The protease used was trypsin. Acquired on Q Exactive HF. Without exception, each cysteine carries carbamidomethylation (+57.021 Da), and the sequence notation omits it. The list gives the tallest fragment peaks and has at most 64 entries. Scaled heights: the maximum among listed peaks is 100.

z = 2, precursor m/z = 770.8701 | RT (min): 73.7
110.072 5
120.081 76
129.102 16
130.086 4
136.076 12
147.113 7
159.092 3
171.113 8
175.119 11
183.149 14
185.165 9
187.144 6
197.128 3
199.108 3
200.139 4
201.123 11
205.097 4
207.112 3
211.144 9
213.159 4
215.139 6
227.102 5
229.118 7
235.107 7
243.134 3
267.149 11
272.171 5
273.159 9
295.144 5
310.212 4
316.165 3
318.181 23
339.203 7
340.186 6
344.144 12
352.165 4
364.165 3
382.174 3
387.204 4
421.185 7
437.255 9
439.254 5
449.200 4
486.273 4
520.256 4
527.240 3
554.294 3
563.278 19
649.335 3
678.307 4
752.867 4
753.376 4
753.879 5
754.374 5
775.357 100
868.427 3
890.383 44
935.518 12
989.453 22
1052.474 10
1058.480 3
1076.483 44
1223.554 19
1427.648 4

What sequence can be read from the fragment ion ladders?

With m/z 770.8701 and charge 2+, the precursor has a neutral mass of 1539.726 Da.

The y-ion series, read from the C-terminus, with a start of 19.018 (water plus a proton):
y1 175.119: +156.101 = R
y ion 563.278: +388.159 = a stretch of undetermined residues
y ion 678.307: +115.029 = D
y ion 775.357: +97.050 = P
y ion 890.383: +115.026 = D
y ion 989.453: +99.070 = V
y ion 1076.483: +87.030 = S
y ion 1223.554: +147.071 = F
y ion 1427.648: +204.094 = a gap that could be F + G
From the last y ion to the intact peptide (MH+): 113.08 = L/I

b ions in order from the N-terminus, measured from a proton (1.007):
b2 171.113: +170.106 = a gap that could be A + V, or G + L/I
b3 318.181: +147.068 = F

The complement of y 1427.648 lies 57.02 from b 171.113: G

These singly charged ions give only part of the sequence: LGFFSVDPD<gap 388.159>R. L = Leu or Ile.

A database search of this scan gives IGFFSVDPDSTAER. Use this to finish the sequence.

STAE weighs 388.159, for the gap of 388.159.
Total: 1539.721 Da calculated, 1539.726 Da from the precursor.

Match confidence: very high, 99%
Fragment annotation:
175.119 → y1
563.278 → y5
678.307 → y6
775.357 → y7
890.383 → y8
989.453 → y9
1076.483 → y10
1223.554 → y11
1427.648 → y13
171.113 → b2
318.181 → b3
1058.480 → y10-H2O
205.097 → int. GF
207.112 → int. FS-CO
235.107 → int. FS
267.149 → int. FF-CO
295.144 → int. FF
352.165 → int. GFF
364.165 → int. FFS-H2O
382.174 → int. FFS
449.200 → int. FSVD
120.081 → Imm-F